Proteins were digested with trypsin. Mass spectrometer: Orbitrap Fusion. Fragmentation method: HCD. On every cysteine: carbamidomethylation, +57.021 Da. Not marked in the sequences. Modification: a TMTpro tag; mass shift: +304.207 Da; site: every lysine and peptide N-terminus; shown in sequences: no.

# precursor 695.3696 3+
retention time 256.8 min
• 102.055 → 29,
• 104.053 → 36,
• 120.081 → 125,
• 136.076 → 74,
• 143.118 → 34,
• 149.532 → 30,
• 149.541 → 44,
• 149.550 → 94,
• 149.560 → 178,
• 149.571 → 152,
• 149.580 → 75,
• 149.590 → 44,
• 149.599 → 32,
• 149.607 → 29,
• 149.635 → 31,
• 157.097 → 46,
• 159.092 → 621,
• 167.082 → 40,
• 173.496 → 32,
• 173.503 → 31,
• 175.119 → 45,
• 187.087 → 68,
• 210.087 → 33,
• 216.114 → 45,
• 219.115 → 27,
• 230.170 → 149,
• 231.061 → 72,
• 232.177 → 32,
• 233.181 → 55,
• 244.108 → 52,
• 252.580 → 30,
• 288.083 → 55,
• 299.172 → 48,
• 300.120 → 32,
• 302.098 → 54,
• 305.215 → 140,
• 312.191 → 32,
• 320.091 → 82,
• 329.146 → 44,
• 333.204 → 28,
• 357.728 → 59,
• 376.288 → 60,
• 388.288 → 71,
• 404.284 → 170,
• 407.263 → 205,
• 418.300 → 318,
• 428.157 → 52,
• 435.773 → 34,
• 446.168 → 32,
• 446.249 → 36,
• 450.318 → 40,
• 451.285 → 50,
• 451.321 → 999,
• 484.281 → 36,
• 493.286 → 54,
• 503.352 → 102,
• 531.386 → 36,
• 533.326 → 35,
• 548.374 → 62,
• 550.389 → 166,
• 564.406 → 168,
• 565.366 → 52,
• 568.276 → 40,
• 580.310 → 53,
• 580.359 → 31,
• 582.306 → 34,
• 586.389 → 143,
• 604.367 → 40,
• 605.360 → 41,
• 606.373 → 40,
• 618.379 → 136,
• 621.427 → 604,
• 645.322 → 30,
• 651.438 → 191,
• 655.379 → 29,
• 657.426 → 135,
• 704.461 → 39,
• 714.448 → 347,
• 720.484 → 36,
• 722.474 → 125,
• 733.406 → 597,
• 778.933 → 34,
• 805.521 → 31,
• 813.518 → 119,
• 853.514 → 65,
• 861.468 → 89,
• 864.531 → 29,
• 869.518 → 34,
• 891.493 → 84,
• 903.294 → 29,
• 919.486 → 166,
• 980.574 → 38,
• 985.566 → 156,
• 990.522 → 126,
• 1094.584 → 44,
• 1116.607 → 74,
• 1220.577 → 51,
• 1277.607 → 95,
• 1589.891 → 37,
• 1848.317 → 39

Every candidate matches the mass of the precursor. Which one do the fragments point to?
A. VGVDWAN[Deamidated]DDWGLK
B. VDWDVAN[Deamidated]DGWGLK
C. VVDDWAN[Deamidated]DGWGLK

C - VVDDWAN[Deamidated]DGWGLK. b and y ions with a match: 6 for A, 10 for B and 13 for C.

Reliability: probable, 95%
Fragment annotation: [(451.321, "y1"), (564.406, "y2"), (621.427, "y3"), (864.531, "y5"), (1094.584, "y7"), (404.284, "b1"), (503.352, "b2"), (618.379, "b3"), (733.406, "b4"), (919.486, "b5"), (990.522, "b6"), (1220.577, "b8"), (1277.607, "b9"), (376.288, "a1"), (891.493, "a5"), (216.114, "int. GW-CO"), (231.061, "int. DD"), (244.108, "int. GW"), (288.083, "int. N[Deamidated]DG"), (302.098, "int. AN[Deamidated]D"), (159.092, "immonium W"), (305.215, "tag ion")]